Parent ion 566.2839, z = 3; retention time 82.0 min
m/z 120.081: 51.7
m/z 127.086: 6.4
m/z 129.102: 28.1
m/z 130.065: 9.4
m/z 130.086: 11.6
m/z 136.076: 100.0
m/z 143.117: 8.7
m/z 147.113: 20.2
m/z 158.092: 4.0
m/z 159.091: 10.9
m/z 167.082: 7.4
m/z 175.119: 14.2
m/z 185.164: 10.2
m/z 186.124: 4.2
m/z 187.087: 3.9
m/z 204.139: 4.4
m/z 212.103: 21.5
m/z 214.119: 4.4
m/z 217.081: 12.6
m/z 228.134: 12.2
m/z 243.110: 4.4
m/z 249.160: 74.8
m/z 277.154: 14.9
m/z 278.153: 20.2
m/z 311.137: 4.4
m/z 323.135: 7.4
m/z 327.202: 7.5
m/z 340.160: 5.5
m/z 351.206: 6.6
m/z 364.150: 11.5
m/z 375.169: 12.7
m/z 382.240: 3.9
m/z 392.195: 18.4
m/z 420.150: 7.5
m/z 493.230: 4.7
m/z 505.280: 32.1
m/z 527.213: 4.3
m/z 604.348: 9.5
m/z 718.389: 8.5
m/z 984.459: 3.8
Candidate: YITDFPNQNVLNMK
Assignment confidence: 99%
Close rivals: none
Mods: none | Mass error: +0.5 ppm | Share of listed intensity explained: 81% | Cleavages seen: 8 of 13 | Source protein: D-3-phosphoglycerate dehydrogenase (BG04_4795, A0A0B6AKI6) | Protein positions: 260-273 | Organism: Priestia megaterium | Measured neutral mass: 1695.830 Da | Order taken from the database: Y1-I2, T3-D4, F5-Q8
Annotation:
m/z 136.076: Imm-Y
m/z 249.160: a2
m/z 120.081: Imm-F
m/z 505.280: y4
m/z 129.102: y1-H2O
m/z 212.103: internal-PN
m/z 147.113: y1
m/z 278.153: y2
m/z 392.195: y3
m/z 277.154: b2
m/z 375.169: y3-NH3
m/z 217.081: internal-TD
m/z 228.134: internal-LN
m/z 130.086: y1-NH3
m/z 364.150: internal-TDF
m/z 604.348: y5
m/z 718.389: y6
m/z 327.202: internal-NVL
m/z 340.160: internal-PNQ
m/z 493.230: b4
m/z 243.110: internal-NQ
m/z 214.119: internal-NV
m/z 186.124: internal-NV-CO

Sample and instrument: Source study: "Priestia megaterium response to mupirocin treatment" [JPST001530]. The sample originates from Priestia megaterium NBRC 15308 = ATCC 14581. Proteomic analysis of Priestia megaterium cells on a Q Exactive mass spectrometer. Experimental condition: strain: NBRC 15308 (ATCC 14581). Digest: trypsin. The measurements were made on Q Exactive.